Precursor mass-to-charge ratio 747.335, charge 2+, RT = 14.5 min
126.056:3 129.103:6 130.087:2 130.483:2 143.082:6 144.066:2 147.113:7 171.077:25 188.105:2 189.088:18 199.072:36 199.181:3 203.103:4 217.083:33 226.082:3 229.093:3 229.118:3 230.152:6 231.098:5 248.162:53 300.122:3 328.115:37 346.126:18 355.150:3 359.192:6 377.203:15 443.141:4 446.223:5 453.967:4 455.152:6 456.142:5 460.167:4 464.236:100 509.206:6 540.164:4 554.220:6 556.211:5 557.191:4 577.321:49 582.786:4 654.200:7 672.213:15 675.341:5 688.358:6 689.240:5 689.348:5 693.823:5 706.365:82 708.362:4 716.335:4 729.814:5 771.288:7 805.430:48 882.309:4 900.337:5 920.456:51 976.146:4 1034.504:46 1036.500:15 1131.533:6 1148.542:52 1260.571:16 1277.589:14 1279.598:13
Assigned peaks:
129.103  y1-H2O
130.087  y1-NH3
147.113  y1
189.088  a2
199.072  b2-H2O
203.103  internal TE-CO
217.083  b2
229.093  internal NN
229.118  internal VE
230.152  y2-H2O
231.098  internal TE
248.162  y2
328.115  b3-H2O
346.126  b3
359.192  y3-H2O
377.203  y3
443.141  b4-NH3
446.223  y4-H2O
460.167  b4
464.236  y4
557.191  b5-NH3
577.321  y5
672.213  b6-NH3
688.358  y6-H2O
689.240  b6
706.365  y6
771.288  b7-NH3
805.430  y7
920.456  y8
1034.504  y9
1148.542  y10
1260.571  y11-NH3
1277.589  y11
Match: N[Deamidated]TENNDVEISETK, very strong
Modifications: deamidation on N1
Monoisotopic mass: 1492.6529 Da
Bonds covered: 11 of 12
From protein: Telomere-associated protein RIF1 (RIF1, Q5UIP0)
Protein's organism: Homo sapiens
Measured neutral mass: 1492.655 Da
Residues the ladder does not order: N1-T2

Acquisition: Sampled organism(s): Homo sapiens. Proteolysis was carried out with trypsin. Ion dissociation was performed by HCD.